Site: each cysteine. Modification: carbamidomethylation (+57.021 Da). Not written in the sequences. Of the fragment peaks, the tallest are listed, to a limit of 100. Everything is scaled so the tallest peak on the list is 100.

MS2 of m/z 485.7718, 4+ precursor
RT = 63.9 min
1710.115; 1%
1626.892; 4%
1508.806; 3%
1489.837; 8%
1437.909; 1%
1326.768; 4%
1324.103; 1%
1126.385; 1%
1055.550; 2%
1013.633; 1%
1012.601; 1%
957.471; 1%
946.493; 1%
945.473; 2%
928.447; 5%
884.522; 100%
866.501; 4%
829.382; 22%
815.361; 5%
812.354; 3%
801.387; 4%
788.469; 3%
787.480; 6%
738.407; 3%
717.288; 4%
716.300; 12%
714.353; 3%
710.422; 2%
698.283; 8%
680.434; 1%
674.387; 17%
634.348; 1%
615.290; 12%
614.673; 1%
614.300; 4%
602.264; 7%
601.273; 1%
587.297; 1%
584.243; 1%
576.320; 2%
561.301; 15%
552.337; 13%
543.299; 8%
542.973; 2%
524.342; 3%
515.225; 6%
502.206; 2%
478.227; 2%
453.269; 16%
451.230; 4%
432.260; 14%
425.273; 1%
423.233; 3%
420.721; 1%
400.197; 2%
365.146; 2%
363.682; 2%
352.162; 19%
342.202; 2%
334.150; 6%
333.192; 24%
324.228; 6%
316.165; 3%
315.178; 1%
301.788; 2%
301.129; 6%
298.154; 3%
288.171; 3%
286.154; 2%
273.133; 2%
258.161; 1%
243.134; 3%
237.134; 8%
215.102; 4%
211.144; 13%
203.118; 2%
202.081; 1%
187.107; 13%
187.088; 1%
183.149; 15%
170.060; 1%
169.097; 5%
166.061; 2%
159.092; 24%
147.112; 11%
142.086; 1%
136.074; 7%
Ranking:
1. VDVHYSNLKPLLEVWK: 99%
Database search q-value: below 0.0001
From protein: Gfo/Idh/MocA-like oxidoreductase N-terminal domain-containing protein (SMACR_03899, A0A8S8ZQ12)
Position in protein: 87-102
Observed mass: 1939.058 Da
Order not fixed by the main ion series: V1-D2, S6-N7
Matched peaks:
136.074	Y immonium
147.112	y1
159.092	W immonium
183.149	internal PL-28
187.107	a2
202.081	internal SN
211.144	internal PL
215.102	b2
237.134	internal VH
243.134	internal LE
258.161	internal VW-28
273.133	internal HY-28
286.154	internal VW
301.129	internal HY
316.165	y2-17
324.228	internal PLL
333.192	y2
342.202	internal LEV
352.162	internal DVH
365.146	internal YSN
400.197	internal VHY
423.233	a4
432.260	y3
451.230	b4
453.269	internal PLLE
478.227	internal YSNL
502.206	internal HYSN
515.225	internal DVHY
542.973	y13^3+
543.299	y4-18
552.337	internal PLLEV
561.301	y4
614.300	b5
674.387	y5
787.480	y6
815.361	b7
866.501	y7-18
884.522	y7
928.447	b8
1326.768	y11
1489.837	y12
1508.806	b13
1626.892	y13

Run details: Organism(s): Sordaria macrospora. Conditions of this sample: strain: R19027 (wild type); genotype: wild type; genome: PRJNA391581; material: mycelium; time: 7 days; medium: BMM liquid medium; method: trypsin digestion, pH 8. The protease used was trypsin.